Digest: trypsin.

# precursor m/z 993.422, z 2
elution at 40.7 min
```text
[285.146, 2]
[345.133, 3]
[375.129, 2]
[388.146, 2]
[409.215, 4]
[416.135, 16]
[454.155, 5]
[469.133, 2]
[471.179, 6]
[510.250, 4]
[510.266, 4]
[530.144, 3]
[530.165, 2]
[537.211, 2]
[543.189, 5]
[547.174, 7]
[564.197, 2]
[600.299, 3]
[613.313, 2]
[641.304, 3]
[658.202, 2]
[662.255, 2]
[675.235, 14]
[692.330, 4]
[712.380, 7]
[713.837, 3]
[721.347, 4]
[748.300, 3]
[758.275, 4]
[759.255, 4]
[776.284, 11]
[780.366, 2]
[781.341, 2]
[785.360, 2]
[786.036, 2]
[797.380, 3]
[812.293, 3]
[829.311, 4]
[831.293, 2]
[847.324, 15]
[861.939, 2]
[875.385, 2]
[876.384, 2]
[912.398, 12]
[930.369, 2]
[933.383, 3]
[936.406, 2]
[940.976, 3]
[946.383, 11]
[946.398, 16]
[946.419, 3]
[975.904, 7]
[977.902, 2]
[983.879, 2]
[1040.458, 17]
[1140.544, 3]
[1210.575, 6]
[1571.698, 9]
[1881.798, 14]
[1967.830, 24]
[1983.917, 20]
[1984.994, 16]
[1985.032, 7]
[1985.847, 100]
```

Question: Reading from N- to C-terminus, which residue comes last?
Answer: R, that is, arginine.

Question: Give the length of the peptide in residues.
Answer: It contains 18 residues.

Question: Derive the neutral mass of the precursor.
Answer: Result 1984.829 Da; calc: (m/z − 1.00728) × 2.

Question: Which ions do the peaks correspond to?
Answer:
409.215: y3
510.266: y4
797.380: y7
912.398: y8
1040.458: y9
1210.575: y11
416.135: b4
547.174: b5
675.235: b6
776.284: b7
847.324: b8
946.398: b9
780.366: y7-NH3
530.165: b5-NH3
658.202: b6-NH3
758.275: b7-H2O
759.255: b7-NH3
829.311: b8-H2O
388.146: a4
1985.847: p
375.129: internal NEM

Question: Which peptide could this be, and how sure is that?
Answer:
* DGNEMQTAVQDGTETSFR (secure, 99%)

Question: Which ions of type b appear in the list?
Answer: b4, b5, b6, b7, b8 and b9.

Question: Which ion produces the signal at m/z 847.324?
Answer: m/z 847.324 is identified as b8, representing the first 8 residues (DGNEMQTA), charge 1+.

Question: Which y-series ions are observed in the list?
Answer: y3, y4, y7, y8, y9 and y11.